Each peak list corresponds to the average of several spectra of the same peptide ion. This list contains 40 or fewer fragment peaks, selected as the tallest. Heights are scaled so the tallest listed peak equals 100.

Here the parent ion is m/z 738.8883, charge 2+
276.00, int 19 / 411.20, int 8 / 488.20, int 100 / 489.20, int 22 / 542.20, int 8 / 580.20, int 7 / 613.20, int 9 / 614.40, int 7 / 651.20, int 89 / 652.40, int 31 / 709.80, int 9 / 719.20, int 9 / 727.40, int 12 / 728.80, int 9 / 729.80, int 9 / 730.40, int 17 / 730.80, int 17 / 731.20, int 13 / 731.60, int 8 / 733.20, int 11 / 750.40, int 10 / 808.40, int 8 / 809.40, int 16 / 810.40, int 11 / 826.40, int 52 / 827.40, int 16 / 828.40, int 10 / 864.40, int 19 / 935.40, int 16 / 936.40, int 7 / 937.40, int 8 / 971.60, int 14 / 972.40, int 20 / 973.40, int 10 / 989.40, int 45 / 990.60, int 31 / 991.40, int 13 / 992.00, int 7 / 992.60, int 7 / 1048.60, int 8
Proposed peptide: DISLIANVYPDTR (0.99)
Modifications: none
Formula: C65H105N17O22
Calculated mass: 1475.7620 Da
Intensity explained: 76%
Residues whose order the peaks leave open: D1-L4, P10-D11, T12-R13
Peaks accounted for:
ion	m/z
y2	276.00
y4	488.20
y5	651.20
y6	750.40
y7	864.40
y8	935.40
y9	1048.60
b5	542.20
b6	613.20
b7	727.40
b8	826.40
b9	989.40
y6-NH3	733.20
b4-H2O	411.20
b8-H2O	808.40
b8-NH3	809.40
b9-H2O	971.60
b9-NH3	972.40
y4+i	489.20
b8-NH3+i	810.40
b8+i	827.40
y8+i	936.40
b9-NH3+i	973.40
b9+i	990.60

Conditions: Sample species: Danio rerio. Ion dissociation was performed by CID. Expect fragment mass errors of up to 0.5 m/z.